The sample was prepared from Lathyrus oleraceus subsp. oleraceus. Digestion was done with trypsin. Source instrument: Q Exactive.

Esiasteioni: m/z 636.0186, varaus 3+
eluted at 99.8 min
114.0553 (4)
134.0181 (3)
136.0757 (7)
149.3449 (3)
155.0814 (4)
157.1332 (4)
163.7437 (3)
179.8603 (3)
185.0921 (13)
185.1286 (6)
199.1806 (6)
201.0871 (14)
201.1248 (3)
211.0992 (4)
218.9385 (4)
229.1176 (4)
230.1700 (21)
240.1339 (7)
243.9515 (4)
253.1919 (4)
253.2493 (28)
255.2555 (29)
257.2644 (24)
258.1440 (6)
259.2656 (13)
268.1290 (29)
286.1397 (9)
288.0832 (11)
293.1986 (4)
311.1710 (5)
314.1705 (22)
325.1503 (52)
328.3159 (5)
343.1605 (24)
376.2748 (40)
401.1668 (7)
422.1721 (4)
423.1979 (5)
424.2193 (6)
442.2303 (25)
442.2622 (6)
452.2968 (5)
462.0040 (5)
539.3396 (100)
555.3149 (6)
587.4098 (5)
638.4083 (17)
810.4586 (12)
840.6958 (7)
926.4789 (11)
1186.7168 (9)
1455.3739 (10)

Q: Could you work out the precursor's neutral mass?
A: Subtract 1.00728 from the m/z and multiply the result by 3: 1905.034 Da.

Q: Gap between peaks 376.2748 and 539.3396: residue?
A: Difference 163.0648, in line with tyrosine (Y) (residue mass 163.0633).

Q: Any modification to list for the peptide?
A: Yes, report acetylation on the N-terminus and a TMT 6/10/11-plex tag on K16.

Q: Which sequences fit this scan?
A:
1) [Acetyl]-AATGVLAEIIDGDVYK[TMT6plex]: very high

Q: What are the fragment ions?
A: {"y1 +K[TMT6plex]": 376.2748, "y2 +Y": 539.3396, "y3 +V": 638.4083, "y5 +GD": 810.4586, "b1 +[Acetyl]-A": 114.0553, "b2 +A": 185.0921, "b3 +T": 286.1397, "b4 +G": 343.1605, "b5 +V": 442.2303, "b6 +L": 555.3149, "b3-H2O": 268.1290, "b4-H2O": 325.1503, "b5-H2O": 424.2193, "a3": 258.1440, "internal LA-CO": 157.1332, "internal LA": 185.1286, "internal AE": 201.0871, "internal ID-CO": 201.1248, "internal ID": 229.1176, "internal DGD": 288.0832, "internal LAE": 314.1705, "internal IDGD": 401.1668, "immonium Y": 136.0757, "cleaved tag": 230.1700}

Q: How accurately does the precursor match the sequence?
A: The computed m/z is 636.0172; the error is therefore +2.2 ppm.

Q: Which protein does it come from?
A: NADP-dependent glyceraldehyde-3-phosphate dehydrogenase (GAPN, P81406, Pisum sativum), residues 2 to 17.

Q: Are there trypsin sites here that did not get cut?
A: There are none.